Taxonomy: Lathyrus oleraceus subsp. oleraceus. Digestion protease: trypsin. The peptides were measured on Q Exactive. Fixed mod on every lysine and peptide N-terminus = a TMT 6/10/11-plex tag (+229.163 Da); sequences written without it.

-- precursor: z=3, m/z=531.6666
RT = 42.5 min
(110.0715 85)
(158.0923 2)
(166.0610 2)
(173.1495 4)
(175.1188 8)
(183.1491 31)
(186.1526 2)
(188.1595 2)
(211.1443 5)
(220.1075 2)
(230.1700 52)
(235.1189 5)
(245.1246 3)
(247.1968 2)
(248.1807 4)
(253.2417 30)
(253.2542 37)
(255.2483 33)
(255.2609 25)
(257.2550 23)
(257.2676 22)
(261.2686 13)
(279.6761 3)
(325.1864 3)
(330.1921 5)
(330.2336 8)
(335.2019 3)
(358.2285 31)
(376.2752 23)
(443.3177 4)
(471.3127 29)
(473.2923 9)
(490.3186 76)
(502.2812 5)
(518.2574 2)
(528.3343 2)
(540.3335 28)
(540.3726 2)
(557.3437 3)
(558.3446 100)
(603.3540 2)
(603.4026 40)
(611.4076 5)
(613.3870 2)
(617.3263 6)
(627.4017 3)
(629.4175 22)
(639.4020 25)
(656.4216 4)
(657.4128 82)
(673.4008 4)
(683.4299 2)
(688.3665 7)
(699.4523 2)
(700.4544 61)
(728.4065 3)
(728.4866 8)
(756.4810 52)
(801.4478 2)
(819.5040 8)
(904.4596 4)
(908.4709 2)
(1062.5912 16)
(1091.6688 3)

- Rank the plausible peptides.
  1) QLSVVHPINK	0.99

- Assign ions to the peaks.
  110.0715  imm. H
183.1491  int PI-CO
211.1443  int PI
230.1700  intact tag
235.1189  int HP
325.1864  int PIN
330.2336  a1
358.2285  b1
376.2752  y1
443.3177  a2
471.3127  b2
473.2923  y2-NH3
490.3186  y2
540.3335  b3-H2O
558.3446  b3
603.4026  y3
629.4175  a4
639.4020  b4-H2O
657.4128  b4
683.4299  y4-NH3
700.4544  y4
728.4866  a5
756.4810  b5

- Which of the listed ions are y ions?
  y1, y2, y3 and y4.

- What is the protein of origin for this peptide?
  Seed linoleate 9S-lipoxygenase-2 (LOX1.2, P14856, Pisum sativum), residues 542 to 551 (shared; other genes: 2).

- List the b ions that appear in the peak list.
  b1, b2, b3, b4 and b5.